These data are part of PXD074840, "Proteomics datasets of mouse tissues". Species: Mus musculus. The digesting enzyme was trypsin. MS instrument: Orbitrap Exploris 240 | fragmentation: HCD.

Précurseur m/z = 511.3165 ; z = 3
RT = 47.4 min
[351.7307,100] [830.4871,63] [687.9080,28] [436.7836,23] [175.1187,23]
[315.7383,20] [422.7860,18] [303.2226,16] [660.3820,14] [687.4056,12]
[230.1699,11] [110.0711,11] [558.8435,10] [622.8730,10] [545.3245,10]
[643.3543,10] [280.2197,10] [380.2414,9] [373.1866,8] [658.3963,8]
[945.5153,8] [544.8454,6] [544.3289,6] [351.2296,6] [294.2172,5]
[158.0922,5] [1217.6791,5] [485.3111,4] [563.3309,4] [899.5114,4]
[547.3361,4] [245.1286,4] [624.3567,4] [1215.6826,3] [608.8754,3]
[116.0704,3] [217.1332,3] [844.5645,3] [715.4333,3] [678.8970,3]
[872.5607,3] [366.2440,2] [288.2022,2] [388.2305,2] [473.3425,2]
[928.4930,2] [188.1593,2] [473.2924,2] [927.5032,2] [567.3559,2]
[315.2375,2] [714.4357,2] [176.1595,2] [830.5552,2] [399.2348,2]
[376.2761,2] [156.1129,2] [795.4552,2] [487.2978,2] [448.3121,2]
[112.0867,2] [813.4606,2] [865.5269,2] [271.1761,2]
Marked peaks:
- 175.1187: y1
- 288.2022: y2
- 563.3309: y4
- 660.3820: y5
- 830.4871: y7
- 945.5153: y8
- 294.2172: b1++
- 351.7307: b2++
- 380.2414: b3++
- 872.5607: b4
- 436.7836: b4++
- 485.3111: b5++
- 558.8435: b6++
- 622.8730: b7++
- 158.0922: y1-NH3
- 271.1761: y2-NH3
- 399.2348: y3-NH3
- 643.3543: y5-NH3
- 813.4606: y7-NH3
- 928.4930: y8-NH3
- 844.5645: a4
- 217.1332: int(PF-CO)
- 245.1286: int(PF)
- 373.1866: int(PFQ)
- 112.0867: Imm-R-NH3
- 230.1699: tag ion
Best hit: (tmt)-K(tmt)N(deam)GIPFQLR
Posterior probability: 99%
Theoretical neutral mass: 1530.9288 Da; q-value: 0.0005; Neutral mass: 1530.928 Da; Residues whose order the peaks leave open: none